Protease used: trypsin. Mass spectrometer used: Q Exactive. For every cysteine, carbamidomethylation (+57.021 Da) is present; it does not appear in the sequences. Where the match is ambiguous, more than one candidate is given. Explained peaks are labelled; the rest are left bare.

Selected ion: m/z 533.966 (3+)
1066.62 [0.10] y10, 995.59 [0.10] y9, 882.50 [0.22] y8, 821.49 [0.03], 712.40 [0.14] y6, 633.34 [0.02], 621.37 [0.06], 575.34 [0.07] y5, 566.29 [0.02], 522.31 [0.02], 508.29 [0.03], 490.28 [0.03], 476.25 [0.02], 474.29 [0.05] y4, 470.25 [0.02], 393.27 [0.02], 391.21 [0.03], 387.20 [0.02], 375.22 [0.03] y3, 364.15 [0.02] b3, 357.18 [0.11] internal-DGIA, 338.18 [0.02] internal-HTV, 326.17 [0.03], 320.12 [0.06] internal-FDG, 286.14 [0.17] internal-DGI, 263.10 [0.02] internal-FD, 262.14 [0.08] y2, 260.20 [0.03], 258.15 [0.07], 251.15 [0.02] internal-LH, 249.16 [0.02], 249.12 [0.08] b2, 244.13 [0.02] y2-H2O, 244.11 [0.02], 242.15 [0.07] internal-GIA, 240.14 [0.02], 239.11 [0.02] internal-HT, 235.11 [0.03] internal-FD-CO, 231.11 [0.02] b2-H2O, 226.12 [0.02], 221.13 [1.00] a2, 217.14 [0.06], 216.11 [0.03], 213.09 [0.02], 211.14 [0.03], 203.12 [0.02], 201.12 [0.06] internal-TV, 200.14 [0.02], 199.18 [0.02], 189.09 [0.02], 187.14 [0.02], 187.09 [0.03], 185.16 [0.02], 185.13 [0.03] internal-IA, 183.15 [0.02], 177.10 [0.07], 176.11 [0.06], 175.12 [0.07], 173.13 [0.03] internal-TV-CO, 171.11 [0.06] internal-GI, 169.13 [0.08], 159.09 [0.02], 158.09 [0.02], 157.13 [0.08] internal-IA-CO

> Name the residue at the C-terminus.
Residue: lysine (K).

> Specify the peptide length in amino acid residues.
15 amino acid residues.

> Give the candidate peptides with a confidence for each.
1. TFDGIALGLHTVLDK (confidence 99%)

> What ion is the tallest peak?
What appears at m/z 221.13 is a2, namely the first 2 residues (TF), charge 1+, minus CO.